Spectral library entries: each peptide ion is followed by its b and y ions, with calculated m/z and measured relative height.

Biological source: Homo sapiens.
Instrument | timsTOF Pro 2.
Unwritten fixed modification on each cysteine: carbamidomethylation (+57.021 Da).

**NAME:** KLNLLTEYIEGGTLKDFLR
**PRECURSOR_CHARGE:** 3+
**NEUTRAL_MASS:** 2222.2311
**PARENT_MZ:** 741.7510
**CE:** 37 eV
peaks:
x=1411.758 y=52 = y(12)
x=1248.695 y=44 = y(11)
x=1217.678 y=32 = b(10)
x=1135.611 y=55 = y(10)
x=1088.635 y=9 = b(9)
x=1048.075 y=13 = y(18)++
x=1006.568 y=11 = y(9)
x=991.533 y=70 = y(17)++
x=975.551 y=52 = b(8)
x=949.547 y=50 = y(8)
x=934.512 y=14 = y(16)++
x=892.525 y=23 = y(7)
x=821.428 y=55 = y(14)++
x=812.488 y=56 = b(7)
x=791.477 y=31 = y(6)
x=706.383 y=59 = y(12)++
x=678.393 y=46 = y(5)
x=624.851 y=25 = y(11)++
x=568.309 y=48 = y(10)++
x=550.298 y=38 = y(4)
x=503.788 y=77 = y(9)++
x=475.277 y=29 = y(8)++
x=469.313 y=9 = b(4)
x=435.271 y=59 = y(3)
x=406.747 y=48 = b(7)++
x=339.700 y=78 = y(5)++
x=288.203 y=49 = y(2)
x=242.186 y=100 = b(2)

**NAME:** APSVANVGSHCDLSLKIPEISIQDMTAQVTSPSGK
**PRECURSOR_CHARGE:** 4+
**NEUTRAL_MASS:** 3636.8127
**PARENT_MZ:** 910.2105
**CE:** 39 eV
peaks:
x=1549.753 y=42 = y(15)
x=1482.234 y=16 = b(28)++
x=1266.642 y=76 = b(24)++
x=1221.578 y=47 = y(12)
x=1195.516 y=35 = b(12)
x=1106.551 y=18 = y(11)
x=988.499 y=98 = b(19)++
x=975.511 y=42 = y(10)
x=875.451 y=48 = b(17)++
x=874.463 y=69 = y(9)
x=803.426 y=100 = y(8)
x=675.367 y=32 = y(7)
x=576.299 y=82 = y(6)
x=475.251 y=90 = y(5)
x=388.219 y=60 = y(4)

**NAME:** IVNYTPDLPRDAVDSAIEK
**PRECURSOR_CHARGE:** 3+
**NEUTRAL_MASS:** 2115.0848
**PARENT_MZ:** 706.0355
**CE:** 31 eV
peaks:
x=1525.786 y=16 = y(14)
x=1002.008 y=69 = y(18)++
x=952.473 y=80 = y(17)++
x=662.336 y=55 = y(6)
x=591.314 y=100 = b(5)
x=547.309 y=36 = y(5)
x=460.277 y=73 = y(4)
x=327.203 y=69 = b(3)
x=276.155 y=53 = y(2)
x=213.160 y=16 = b(2)

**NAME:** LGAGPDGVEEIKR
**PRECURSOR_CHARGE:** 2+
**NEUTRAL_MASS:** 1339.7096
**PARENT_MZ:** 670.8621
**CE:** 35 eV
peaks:
x=1227.633 y=19 = y(12)
x=1099.574 y=46 = y(10)
x=1042.553 y=100 = y(9)
x=945.500 y=67 = y(8)
x=830.473 y=18 = y(7)
x=796.384 y=42 = b(9)
x=773.452 y=82 = y(6)
x=674.383 y=21 = y(5)
x=667.341 y=77 = b(8)
x=545.341 y=70 = y(4)

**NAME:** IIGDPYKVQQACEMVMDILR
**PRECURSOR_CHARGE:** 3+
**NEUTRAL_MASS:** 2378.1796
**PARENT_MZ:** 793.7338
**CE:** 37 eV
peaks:
x=1592.759 y=32 = y(13)
x=1502.731 y=13 = b(13)
x=1493.691 y=18 = y(12)
x=1373.688 y=10 = b(12)
x=1365.632 y=48 = y(11)
x=1237.574 y=10 = y(10)
x=1213.658 y=24 = b(11)
x=1166.537 y=21 = y(9)
x=1142.620 y=32 = b(10)
x=1133.555 y=20 = y(19)++
x=1077.013 y=68 = y(18)++
x=1048.502 y=53 = y(17)++
x=1014.562 y=23 = b(9)
x=1006.506 y=9 = y(8)
x=990.989 y=48 = y(16)++
x=942.462 y=20 = y(15)++
x=886.503 y=34 = b(8)
x=877.463 y=9 = y(7)
x=860.931 y=43 = y(14)++
x=817.389 y=46 = b(14)++
x=787.435 y=10 = b(7)
x=751.869 y=45 = b(13)++
x=747.349 y=37 = y(12)++
x=746.423 y=83 = y(6)
x=687.348 y=25 = b(12)++
x=683.320 y=21 = y(11)++
x=647.354 y=57 = y(5)
x=607.332 y=41 = b(11)++
x=571.814 y=59 = b(10)++
x=516.314 y=23 = y(4)
x=401.287 y=100 = y(3)
x=399.224 y=50 = b(4)
x=284.197 y=23 = b(3)
x=227.175 y=35 = b(2)

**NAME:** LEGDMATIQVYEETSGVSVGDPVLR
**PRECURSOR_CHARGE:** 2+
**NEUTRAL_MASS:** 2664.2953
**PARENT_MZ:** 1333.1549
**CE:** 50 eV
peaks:
x=1315.685 y=15 = y(13)
x=1221.582 y=32 = b(11)
x=1186.643 y=77 = y(12)
x=998.563 y=82 = y(10)
x=842.473 y=18 = y(8)
x=831.392 y=100 = b(8)
x=484.324 y=52 = y(4)

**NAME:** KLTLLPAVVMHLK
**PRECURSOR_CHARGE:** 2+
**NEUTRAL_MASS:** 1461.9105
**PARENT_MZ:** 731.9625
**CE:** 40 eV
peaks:
x=1334.823 y=25 = y(12)
x=1221.739 y=90 = y(11)
x=935.629 y=21 = b(9)
x=894.523 y=87 = y(8)
x=726.433 y=100 = y(6)
x=569.402 y=71 = b(5)
x=528.296 y=40 = y(4)
x=456.318 y=81 = b(4)
x=397.256 y=48 = y(3)

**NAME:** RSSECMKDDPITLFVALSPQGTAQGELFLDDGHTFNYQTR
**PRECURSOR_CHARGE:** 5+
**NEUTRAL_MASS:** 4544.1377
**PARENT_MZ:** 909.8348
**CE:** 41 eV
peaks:
x=1319.572 y=45 = b(11)
x=1248.083 y=67 = y(22)++
x=1135.527 y=51 = y(20)++
x=1109.435 y=98 = b(9)
x=1056.493 y=75 = y(18)++
x=925.942 y=38 = b(16)++
x=890.424 y=30 = b(15)++
x=828.400 y=60 = y(6)
x=767.355 y=29 = b(13)++
x=751.286 y=29 = b(6)
x=710.813 y=66 = b(12)++
x=660.290 y=12 = b(11)++
x=620.246 y=29 = b(5)
x=567.289 y=12 = y(4)
x=555.221 y=100 = b(9)++

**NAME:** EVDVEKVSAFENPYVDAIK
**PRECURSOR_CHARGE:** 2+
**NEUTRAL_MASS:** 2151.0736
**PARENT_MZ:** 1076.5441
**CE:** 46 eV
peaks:
x=1452.737 y=36 = y(13)
x=1353.668 y=100 = y(12)
x=1347.643 y=36 = b(12)
x=1233.600 y=36 = b(11)
x=1195.599 y=57 = y(10)
x=1104.557 y=40 = b(10)
x=1048.531 y=94 = y(9)
x=957.489 y=100 = b(9)
x=919.488 y=17 = y(8)
x=886.452 y=16 = b(8)
x=805.445 y=73 = y(7)
x=799.420 y=59 = b(7)
x=572.256 y=19 = b(5)
x=446.261 y=89 = y(4)
x=443.214 y=19 = b(4)
x=331.234 y=16 = y(3)
x=260.197 y=24 = y(2)